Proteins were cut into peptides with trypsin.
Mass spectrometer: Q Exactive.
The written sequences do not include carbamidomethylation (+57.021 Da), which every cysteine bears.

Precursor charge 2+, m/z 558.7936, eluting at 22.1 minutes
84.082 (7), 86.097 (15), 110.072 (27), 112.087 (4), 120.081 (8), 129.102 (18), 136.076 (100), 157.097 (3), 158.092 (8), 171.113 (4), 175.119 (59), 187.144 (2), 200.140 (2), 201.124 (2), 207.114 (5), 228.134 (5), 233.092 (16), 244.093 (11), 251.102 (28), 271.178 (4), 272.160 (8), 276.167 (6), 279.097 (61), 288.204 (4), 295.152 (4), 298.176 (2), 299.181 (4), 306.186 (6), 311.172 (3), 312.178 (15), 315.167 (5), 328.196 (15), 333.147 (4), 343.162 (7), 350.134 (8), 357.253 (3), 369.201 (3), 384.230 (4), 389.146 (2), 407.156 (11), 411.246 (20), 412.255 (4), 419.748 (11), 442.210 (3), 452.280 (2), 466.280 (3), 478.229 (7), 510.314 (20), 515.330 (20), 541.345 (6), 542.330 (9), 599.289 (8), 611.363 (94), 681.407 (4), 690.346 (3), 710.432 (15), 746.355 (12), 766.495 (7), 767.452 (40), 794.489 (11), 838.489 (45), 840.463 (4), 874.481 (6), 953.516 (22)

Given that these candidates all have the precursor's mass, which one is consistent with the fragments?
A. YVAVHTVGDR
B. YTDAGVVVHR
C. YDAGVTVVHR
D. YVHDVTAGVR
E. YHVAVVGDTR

YDAGVTVVHR, candidate C. Matching the b and y ions to the spectrum gives 2 for A, 5 for B, 15 for C, 2 for D and 3 for E.

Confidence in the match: 0.99
Peak identities:
  175.119 y1
  312.178 y2
  411.246 y3
  510.314 y4
  611.363 y5
  306.186 y5(2+)
  710.432 y6
  767.452 y7
  384.230 y7(2+)
  838.489 y8
  419.748 y8(2+)
  953.516 y9
  279.097 b2
  350.134 b3
  407.156 b4
  158.092 y1-NH3
  295.152 y2-NH3
  389.146 b4-H2O
  251.102 a2
  129.102 int GV-CO
  157.097 int GV
  201.124 int VT
  228.134 int AGV
  244.093 int DAG
  343.162 int DAGV
  110.072 imm(H)
  112.087 imm(R-NH3)
  136.076 imm(Y)
Probable second peptide in the scan: VLRPGGTLHFTEHGR/3 at m/z 559.64, with y3 369.201, y5 599.289, b7 681.407, y6 746.355, b8 794.489